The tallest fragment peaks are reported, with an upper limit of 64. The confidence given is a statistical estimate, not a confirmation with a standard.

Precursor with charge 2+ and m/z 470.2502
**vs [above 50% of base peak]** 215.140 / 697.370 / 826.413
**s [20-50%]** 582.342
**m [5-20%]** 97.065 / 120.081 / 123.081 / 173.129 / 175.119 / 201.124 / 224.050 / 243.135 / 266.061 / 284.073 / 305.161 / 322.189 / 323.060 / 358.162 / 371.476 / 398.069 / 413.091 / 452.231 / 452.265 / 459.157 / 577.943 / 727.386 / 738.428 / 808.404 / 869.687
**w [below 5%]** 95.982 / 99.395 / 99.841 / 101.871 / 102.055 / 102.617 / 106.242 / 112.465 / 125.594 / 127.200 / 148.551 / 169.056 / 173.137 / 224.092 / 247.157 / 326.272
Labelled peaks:
* 102.055 = E immonium
* 120.081 = F immonium
* 175.119 = y1
* 215.140 = a2
* 243.135 = b2
* 305.161 = y2-NH3
* 322.189 = y2
* 358.162 = b3
* 452.231 = y3-NH3
* 582.342 = y4
* 697.370 = y5
* 808.404 = y6-H2O
* 826.413 = y6
Candidates, best first:
  IEDIFFR | 99%
Mods: none; Formula: C45H66N10O12; Intensity explained: 69%; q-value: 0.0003; Observed mass: 938.486 Da; Order not fixed by the main ion series: I4-F5

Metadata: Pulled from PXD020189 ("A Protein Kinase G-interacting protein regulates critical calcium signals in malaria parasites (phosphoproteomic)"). Sample from Plasmodium berghei ANKA. Recorded for this sample: strain: ANKA. Digestion enzyme: trypsin. Spectra were acquired on Orbitrap Fusion Lumos.